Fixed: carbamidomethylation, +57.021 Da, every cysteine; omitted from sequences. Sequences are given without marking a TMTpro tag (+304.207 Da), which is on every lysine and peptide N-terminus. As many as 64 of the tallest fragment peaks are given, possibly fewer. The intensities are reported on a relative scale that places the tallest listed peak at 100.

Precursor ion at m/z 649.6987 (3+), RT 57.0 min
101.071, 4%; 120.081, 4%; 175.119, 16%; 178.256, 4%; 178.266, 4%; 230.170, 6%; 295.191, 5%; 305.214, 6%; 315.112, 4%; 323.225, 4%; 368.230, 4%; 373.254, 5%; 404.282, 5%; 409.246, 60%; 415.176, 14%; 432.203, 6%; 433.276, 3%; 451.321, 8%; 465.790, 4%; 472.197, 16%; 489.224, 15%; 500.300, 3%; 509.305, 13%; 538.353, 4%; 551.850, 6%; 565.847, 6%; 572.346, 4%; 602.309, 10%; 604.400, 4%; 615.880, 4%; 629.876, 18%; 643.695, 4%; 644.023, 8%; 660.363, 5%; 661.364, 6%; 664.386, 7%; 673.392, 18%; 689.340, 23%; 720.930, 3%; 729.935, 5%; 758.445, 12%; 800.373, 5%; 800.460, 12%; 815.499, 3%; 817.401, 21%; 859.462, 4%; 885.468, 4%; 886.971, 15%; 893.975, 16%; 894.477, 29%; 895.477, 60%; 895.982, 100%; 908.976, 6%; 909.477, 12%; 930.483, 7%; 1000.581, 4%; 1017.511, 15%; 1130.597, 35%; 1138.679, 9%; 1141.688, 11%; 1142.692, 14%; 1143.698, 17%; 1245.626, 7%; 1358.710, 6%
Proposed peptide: QRLDISIQSLGPCR [99%]
Modifications: only the fixed ones | Molecular formula: C76[13C]7H144N24[15N]2O25S | Calculated mass: 1946.0692 Da | Precursor error: +2.6 ppm | Intensity explained: 52% | Backbone bonds with an ion: 12 of 13 | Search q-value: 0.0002 | Observed mass: 1946.074 Da | Stretches of unproven order: P12-C13
Fragment matches:
ion	m/z
y1	175.119
y3	432.203
y4	489.224
y5	602.309
y6	689.340
y7	817.401
y8	930.483
y9	1017.511
y10	1130.597
y11	1245.626
y12	1358.710
b1	433.276
b2++	295.191
b4++	409.246
b5++	465.790
b6++	509.305
b7++	565.847
b8++	629.876
b9++	673.392
b10++	729.935
b11++	758.445
y3-NH3	415.176
y4-NH3	472.197
y7-NH3	800.373
b2-NH3	572.346
b4-NH3	800.460
b6-NH3	1000.581
b6-H2O++	500.300
b9-H2O++	664.386
b10-H2O++	720.930
precursor-H2O+++	643.695
precursor-NH3+++	644.023
internal-GPC	315.112
Imm-Q	101.071
cleaved tag	305.214

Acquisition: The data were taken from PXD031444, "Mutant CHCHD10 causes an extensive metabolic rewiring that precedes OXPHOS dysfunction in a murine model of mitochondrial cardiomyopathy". Taxonomy: Mus musculus. Sample details: material: heart. The digest was prepared with trypsin. Fragmentation: HCD; instrument: Orbitrap Fusion Lumos.